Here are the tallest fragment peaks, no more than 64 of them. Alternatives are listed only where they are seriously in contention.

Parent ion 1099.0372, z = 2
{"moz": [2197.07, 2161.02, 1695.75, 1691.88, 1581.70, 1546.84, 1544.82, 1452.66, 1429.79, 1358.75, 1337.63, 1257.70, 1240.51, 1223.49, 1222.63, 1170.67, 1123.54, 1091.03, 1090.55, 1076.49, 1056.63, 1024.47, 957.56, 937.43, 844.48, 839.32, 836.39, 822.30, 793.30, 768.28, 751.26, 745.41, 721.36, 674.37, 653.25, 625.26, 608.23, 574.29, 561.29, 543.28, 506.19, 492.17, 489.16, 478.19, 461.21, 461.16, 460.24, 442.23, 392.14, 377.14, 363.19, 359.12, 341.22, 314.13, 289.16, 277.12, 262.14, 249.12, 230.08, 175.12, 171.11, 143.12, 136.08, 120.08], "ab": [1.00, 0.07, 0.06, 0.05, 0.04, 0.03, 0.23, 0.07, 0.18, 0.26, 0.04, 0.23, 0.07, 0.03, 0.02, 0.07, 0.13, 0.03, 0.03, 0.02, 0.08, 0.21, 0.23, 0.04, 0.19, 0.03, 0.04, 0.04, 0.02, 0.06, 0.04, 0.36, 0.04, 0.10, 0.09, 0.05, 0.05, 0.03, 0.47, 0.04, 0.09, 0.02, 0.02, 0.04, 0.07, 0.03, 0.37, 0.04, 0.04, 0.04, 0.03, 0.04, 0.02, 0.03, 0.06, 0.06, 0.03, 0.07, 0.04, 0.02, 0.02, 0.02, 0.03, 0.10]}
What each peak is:
2197.07 → p
561.29 → y5
460.24 → y4
745.41 → y7
1358.75 → y13
1257.70 → y12
1544.82 → y15
957.56 → y9
844.48 → y8
1429.79 → y14
120.08 → imm. F
674.37 → y6
653.25 → b5
506.19 → b4
1056.63 → y10
1240.51 → b11
1452.66 → b13
1170.67 → y11
249.12 → a2
768.28 → b6
277.12 → b2
1691.88 → y16
625.26 → a5
392.14 → b3
543.28 → y5-H2O
442.23 → y4-H2O
377.14 → DNF internal
822.30 → b7-NH3
478.19 → a4
230.08 → DN internal
751.26 → b6-NH3
359.12 → EDN internal
839.32 → b7
262.14 → y2
1223.49 → b11-NH3
363.19 → y3
314.13 → PTD internal
489.16 → b4-NH3
171.11 → VA internal
492.17 → DNFD internal
143.12 → VA-CO internal
Rank 1: FEDNFDATSNVIVAITPTDK [high, 99%]
Calculated mass: 2196.0586 Da | Precursor error: +0.5 ppm | Explained intensity: 82% | Backbone bonds with an ion: 17 of 19 | Precursor neutral mass: 2196.060 Da

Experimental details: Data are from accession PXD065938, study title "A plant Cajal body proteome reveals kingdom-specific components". Species: Nicotiana benthamiana. The study isolates plant Cajal bodies from Nicotiana benthamiana leaves by fluorescence-activated nuclei and particle sorting of coilin-GFP-labelled particles and profiles them by label-free proteomics against nuclear input and negative-control samples. TurboID proximity labelling with Cajal body proteins as baits, against free TurboID, complements the isolated proteome. The deposited runs are search-engine peak list partitions, each pooling spectra from all samples of one experiment. Cleaved with trypsin. Where isotope peaks gave a fragment's charge, it was converted to its singly charged m/z.